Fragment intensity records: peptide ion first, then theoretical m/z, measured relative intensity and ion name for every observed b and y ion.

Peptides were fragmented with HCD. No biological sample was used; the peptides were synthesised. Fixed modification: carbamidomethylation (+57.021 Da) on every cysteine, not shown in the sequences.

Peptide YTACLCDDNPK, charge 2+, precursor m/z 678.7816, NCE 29
[147.113,4] [y1]  [244.166,28] [y2]  [265.118,46] [b2]  [336.155,6] [b3]  [358.208,18] [y3]
[374.650,1] [y6²⁺]  [431.192,2] [y7²⁺]  [473.235,21] [y4]  [496.186,9] [b4]  [511.208,32] [y8²⁺]
[546.726,13] [y9²⁺]  [588.262,24] [y5]  [597.250,8] [y10²⁺]  [609.270,3] [b5]  [748.293,95] [y6]
[861.377,82] [y7]  [1021.408,64] [y8]  [1092.445,100] [y9]  [1113.398,1] [b9]  [1193.493,20] [y10]

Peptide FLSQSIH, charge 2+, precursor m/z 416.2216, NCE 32
[156.077,100] [y1]  [261.160,9] [b2]  [269.161,19] [y2]  [356.193,20] [y3]  [484.251,4] [y4]
[571.283,61] [y5]  [684.367,11] [y6]

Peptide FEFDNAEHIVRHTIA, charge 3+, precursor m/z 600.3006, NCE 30
[203.139,2] [y2]  [277.118,45] [b2]  [424.187,1] [b3]  [441.246,4] [y4]  [473.783,6] [y8²⁺]
[538.304,3] [y9²⁺]  [573.823,4] [y10²⁺]  [597.347,8] [y5]  [630.844,15] [y11²⁺]  [688.357,19] [y12²⁺]
[696.415,11] [y6]  [761.892,100] [y13²⁺]  [809.499,7] [y7]  [826.413,25] [y14²⁺]  [946.558,7] [y8]
[1075.601,3] [y9]  [1146.638,1] [y10]

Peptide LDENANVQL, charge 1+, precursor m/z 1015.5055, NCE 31
[229.118,31] [b2]  [260.160,46] [y2]  [358.161,26] [b3]  [359.229,7] [y3]  [472.204,41] [b4]
[543.241,100] [b5]  [657.284,63] [b6]  [756.352,100] [b7]  [884.411,5] [b8]

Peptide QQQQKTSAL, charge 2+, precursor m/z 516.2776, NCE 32
[132.102,100] [y1]  [203.139,58] [y2]  [257.124,52] [b2]  [290.171,15] [y3]  [385.183,28] [b3]
[388.219,21] [y7²⁺]  [450.730,18] [b8²⁺]  [519.314,69] [y5]  [647.372,42] [y6]  [775.431,44] [y7]

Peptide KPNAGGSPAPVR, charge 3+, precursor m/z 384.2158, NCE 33
[175.119,28] [y1]  [186.124,12] [y3²⁺]  [226.155,3] [b2]  [270.169,11] [y5²⁺]  [274.187,8] [y2]
[340.198,2] [b3]  [371.240,100] [y3]  [411.235,3] [b4]  [442.277,26] [y4]  [468.257,3] [b5]
[525.278,13] [b6]  [539.330,25] [y5]  [612.310,47] [b7]

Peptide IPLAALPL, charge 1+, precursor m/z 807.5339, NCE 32
[211.144,14] [b2]  [229.155,19] [y2]  [324.228,9] [b3]  [342.239,4] [y3]  [395.265,16] [b4]
[466.302,100] [b5]  [579.386,25] [b6]

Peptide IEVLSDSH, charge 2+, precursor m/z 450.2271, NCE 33
[156.077,100] [y1]  [243.109,66] [y2]  [243.134,93] [b2]  [342.202,10] [b3]  [358.136,21] [y3]
[445.168,76] [y4]  [558.252,50] [y5]  [657.320,60] [y6]  [786.363,23] [y7]

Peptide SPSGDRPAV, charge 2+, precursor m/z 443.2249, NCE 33
[118.086,2] [y1]  [185.092,21] [b2]  [272.124,2] [b3]  [286.176,5] [y3]  [384.685,1] [b8²⁺]
[399.709,34] [y8²⁺]  [442.277,8] [y4]  [557.304,5] [y5]  [614.326,32] [y6]  [701.358,100] [y7]
[768.363,2] [b8]  [798.410,5] [y8]

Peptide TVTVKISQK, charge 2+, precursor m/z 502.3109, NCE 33
[147.113,19] [y1]  [201.123,42] [b2]  [275.171,4] [y2]  [302.171,10] [b3]  [351.729,3] [y6²⁺]
[362.203,22] [y3]  [401.239,1] [b4]  [402.253,31] [y7²⁺]  [451.787,9] [y8²⁺]  [475.287,20] [y4]
[529.334,6] [b5]  [603.382,35] [y5]  [642.419,3] [b6]  [702.451,19] [y6]  [729.451,1] [b7]
[803.499,100] [y7]  [857.509,2] [b8]  [902.567,2] [y8]

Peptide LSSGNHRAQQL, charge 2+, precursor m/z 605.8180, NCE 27
[201.123,7] [b2]  [260.160,13] [y2]  [388.219,3] [y3]  [433.733,5] [y7²⁺]  [462.244,15] [y8²⁺]
[476.241,22] [b9²⁺]  [505.760,69] [y9²⁺]  [540.271,100] [b10²⁺]  [549.276,90] [y10²⁺]  [596.279,10] [b6]
[615.357,19] [y5]  [752.416,25] [y6]  [823.417,7] [b8]  [866.459,7] [y7]  [923.481,12] [y8]
[951.476,18] [b9]  [1010.513,19] [y9]  [1097.545,5] [y10]

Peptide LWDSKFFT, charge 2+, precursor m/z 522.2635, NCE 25
[120.066,22] [y1]  [267.134,7] [y2]  [300.171,44] [b2]  [415.198,5] [b3]  [462.734,5] [b7²⁺]
[465.721,7] [y7²⁺]  [542.297,5] [y4]  [629.329,12] [y5]  [744.356,100] [y6]  [777.393,5] [b6]
[924.461,9] [b7]  [930.436,29] [y7]